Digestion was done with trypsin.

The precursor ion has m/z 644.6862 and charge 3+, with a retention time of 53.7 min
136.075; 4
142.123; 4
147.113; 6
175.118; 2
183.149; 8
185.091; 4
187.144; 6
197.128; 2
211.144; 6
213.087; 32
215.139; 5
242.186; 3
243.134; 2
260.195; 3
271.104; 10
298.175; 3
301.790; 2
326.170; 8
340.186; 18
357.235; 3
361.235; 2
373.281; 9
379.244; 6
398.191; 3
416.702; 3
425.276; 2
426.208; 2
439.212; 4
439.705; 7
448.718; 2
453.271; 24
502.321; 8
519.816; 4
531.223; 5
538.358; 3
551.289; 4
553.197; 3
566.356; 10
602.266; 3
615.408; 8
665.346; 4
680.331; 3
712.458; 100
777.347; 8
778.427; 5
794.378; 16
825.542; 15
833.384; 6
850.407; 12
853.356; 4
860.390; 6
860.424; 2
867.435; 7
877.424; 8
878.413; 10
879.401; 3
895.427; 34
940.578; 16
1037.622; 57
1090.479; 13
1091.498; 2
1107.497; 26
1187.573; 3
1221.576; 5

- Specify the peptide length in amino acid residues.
  Number of residues: 17.

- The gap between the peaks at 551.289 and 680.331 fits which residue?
  Delta = 129.042; match: glutamate (E) (residue mass 129.043).

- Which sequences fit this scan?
  KLHGDENTPDIPIELLK
Assignment confidence: 0.99

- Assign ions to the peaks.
  y1: 147.113
int. IP-CO: 183.149
int. PD-CO: 185.091
y3^2: 187.144
int. IP: 211.144
int. PD: 213.087
int. IE-CO: 215.139
b2: 242.186
int. IE: 243.134
y2: 260.195
int. PDI: 326.170
int. PIE: 340.186
b3-H2O: 361.235
y3: 373.281
b3: 379.244
b8-H2O^2: 439.212
b8-NH3^2: 439.705
int. IPIE: 453.271
y4: 502.321
b5: 551.289
int. PIELL: 566.356
y5: 615.408
int. PDIPIE: 665.346
b6: 680.331
y6: 712.458
b7-NH3: 777.347
b7: 794.378
y7: 825.542
a8: 867.435
b8-H2O: 877.424
b8: 895.427
y8: 940.578
y9: 1037.622
b10-NH3: 1090.479
b10: 1107.497